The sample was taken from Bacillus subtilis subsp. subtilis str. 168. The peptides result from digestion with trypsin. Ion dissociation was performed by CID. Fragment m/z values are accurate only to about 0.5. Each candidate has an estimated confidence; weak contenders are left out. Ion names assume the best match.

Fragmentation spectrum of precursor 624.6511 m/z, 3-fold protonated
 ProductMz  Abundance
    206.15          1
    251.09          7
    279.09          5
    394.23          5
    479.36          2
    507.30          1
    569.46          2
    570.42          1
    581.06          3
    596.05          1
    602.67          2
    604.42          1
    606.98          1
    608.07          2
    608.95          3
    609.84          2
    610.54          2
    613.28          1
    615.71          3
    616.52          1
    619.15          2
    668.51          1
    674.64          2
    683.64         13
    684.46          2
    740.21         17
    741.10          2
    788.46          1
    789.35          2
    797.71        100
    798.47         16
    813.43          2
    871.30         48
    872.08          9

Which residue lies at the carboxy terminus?
Lysine (K).

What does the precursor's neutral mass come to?
Neutral mass = 3 × (m/z − 1.00728) = 1870.931 Da.

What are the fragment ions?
{"683.64": "y(12)²⁺", "740.21": "y(13)²⁺ +I", "797.71": "y(14)²⁺ +D", "871.30": "y(15)²⁺ +F", "581.06": "y(15)³⁺", "279.09": "b(2) +MF", "394.23": "b(3) +D", "251.09": "a(2)"}

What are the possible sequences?
1. MFDIEPRVAMLSFSTK | firm

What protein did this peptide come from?
Phosphate acetyltransferase (pta, P39646), residues 191 to 206.

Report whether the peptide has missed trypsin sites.
No cut occurred after R7, so the count is 1.